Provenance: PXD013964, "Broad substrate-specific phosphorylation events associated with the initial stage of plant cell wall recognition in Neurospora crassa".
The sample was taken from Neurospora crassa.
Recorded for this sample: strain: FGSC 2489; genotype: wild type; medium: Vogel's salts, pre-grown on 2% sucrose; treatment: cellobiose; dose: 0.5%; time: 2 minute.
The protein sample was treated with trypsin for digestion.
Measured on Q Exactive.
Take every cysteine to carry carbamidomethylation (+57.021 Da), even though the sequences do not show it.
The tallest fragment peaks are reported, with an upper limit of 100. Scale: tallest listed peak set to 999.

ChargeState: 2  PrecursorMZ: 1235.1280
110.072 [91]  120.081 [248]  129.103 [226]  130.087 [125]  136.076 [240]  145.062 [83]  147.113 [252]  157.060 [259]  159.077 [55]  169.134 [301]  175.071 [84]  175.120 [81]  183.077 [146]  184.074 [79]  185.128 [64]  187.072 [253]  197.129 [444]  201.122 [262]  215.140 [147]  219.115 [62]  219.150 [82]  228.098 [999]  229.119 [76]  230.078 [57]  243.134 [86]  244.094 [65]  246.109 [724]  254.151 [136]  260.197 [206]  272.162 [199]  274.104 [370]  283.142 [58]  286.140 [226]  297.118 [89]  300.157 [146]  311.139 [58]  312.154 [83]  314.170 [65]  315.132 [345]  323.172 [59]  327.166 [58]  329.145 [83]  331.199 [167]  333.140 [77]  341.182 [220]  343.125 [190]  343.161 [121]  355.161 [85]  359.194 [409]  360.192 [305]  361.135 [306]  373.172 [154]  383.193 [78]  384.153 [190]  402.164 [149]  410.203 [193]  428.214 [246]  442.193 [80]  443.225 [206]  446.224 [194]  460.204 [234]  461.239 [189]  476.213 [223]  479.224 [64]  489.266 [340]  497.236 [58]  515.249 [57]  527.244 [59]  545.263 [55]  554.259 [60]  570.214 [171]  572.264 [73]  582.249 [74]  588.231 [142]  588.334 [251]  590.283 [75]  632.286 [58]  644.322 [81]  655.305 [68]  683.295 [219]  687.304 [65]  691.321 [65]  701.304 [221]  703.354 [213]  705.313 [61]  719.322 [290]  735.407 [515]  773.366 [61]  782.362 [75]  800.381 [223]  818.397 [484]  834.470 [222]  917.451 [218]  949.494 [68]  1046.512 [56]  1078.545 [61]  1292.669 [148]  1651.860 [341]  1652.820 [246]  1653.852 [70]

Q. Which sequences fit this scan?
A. SSALSSGEVPVYTLEDVFVNDIK, probability 0.99

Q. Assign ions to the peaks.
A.
- 120.081: Imm-F
- 129.103: y1-H2O+
- 130.087: y1-NH3+
- 136.076: Imm-Y
- 145.062: int(SG)
- 147.113: y1+
- 157.060: b2-H2O+
- 159.077: int(SA)
- 169.134: int(VP-CO)
- 175.071: b2+
- 185.128: int(AL)
- 187.072: int(GE)
- 197.129: int(VP)
- 201.122: int(LS)
- 215.140: int(TL)
- 228.098: b3-H2O+
- 229.119: int(EV)
- 230.078: int(ND)
- 243.134: int(LE)
- 246.109: b3+
- 254.151: int(SAL-H2O)
- 260.197: y2+
- 272.162: int(SAL)
- 274.104: int(SGE)
- 286.140: int(GEV)
- 329.145: int(VND)
- 331.199: a4+
- 341.182: b4-H2O+
- 343.161: int(NDI)
- 359.194: b4+
- 360.192: int(PVY)
- 361.135: int(SSGE)
- 373.172: int(SGEV)
- 383.193: int(GEVP)
- 428.214: b5-H2O+
- 446.224: b5+
- 461.239: int(PVYT)
- 476.213: int(FVND)
- 489.266: y4+
- 515.249: b6-H2O+
- 572.264: b7-H2O+
- 588.334: y5+
- 590.283: b7+
- 701.304: b8-H2O+
- 719.322: b8+
- 735.407: y6+
- 800.381: b9-H2O+
- 818.397: b9+
- 834.470: y7+
- 949.494: y8+
- 1078.545: y9+
- 1292.669: y11+
- 1651.860: y14+

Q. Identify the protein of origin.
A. 5-hydroxyisourate hydrolase (NCU01428, V5ILW6), residues 61 to 83.